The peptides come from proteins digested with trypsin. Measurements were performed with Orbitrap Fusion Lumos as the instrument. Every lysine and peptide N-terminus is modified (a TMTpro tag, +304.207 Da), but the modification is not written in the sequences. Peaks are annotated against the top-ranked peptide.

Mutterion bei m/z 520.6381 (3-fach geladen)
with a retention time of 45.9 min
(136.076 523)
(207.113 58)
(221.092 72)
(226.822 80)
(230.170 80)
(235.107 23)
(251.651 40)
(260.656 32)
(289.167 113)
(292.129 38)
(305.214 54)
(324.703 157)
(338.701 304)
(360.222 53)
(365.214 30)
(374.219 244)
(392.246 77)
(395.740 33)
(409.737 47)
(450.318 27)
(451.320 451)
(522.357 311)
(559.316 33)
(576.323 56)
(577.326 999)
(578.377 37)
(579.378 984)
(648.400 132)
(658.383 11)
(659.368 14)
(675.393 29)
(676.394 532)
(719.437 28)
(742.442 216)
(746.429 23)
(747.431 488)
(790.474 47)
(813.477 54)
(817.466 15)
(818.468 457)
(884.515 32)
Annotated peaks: 451.320 -> y1 | 522.357 -> y2 | 579.378 -> y3 | 742.442 -> y4 | 813.477 -> y5 | 884.515 -> y6 | 392.246 -> b1 | 577.326 -> b3 | 676.394 -> b4 | 747.431 -> b5 | 818.468 -> b6 | 576.323 -> y9-NH3++ | 559.316 -> b3-H2O | 658.383 -> b4-H2O | 659.368 -> b4-NH3 | 648.400 -> a4 | 719.437 -> a5 | 790.474 -> a6 | 207.113 -> internal AY-CO | 221.092 -> internal YG | 235.107 -> internal AY | 292.129 -> internal AYG | 136.076 -> imm(Y) | 305.214 -> cleaved tag
Rank 1: SQGVAAYGAK
Match confidence: almost certain
Alternative assignments: none
Precursor error: -2.5 ppm; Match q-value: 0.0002; Measured neutral mass: 1558.892 Da; Order taken from the database: Q2-G3